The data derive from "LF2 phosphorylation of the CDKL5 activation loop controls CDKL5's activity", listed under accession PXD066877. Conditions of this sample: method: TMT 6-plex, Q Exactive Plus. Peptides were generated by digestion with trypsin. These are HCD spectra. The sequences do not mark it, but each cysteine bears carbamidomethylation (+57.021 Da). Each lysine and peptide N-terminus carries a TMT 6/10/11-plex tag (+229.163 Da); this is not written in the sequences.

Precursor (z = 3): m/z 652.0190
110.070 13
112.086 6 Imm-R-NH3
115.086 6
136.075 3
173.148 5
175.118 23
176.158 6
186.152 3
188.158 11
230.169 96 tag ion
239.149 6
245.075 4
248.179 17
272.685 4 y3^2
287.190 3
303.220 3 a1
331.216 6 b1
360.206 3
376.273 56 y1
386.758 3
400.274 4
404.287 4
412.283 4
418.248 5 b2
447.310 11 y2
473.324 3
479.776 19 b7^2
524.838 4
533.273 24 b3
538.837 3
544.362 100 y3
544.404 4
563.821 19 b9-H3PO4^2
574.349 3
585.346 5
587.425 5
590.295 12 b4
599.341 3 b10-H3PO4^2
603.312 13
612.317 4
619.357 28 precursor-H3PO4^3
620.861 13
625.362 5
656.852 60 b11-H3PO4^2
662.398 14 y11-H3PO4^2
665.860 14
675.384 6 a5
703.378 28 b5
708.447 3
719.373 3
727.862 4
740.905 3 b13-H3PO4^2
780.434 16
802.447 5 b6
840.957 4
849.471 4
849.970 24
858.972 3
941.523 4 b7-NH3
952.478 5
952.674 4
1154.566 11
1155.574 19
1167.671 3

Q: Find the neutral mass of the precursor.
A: 1953.035 Da, where the mass equals 3 times (m/z − 1.00728).

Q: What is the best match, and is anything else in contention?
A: TSDGLVRVS(ph)ADPAK, confident, 99%

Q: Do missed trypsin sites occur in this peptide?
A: The number of missed sites is 1: after R7.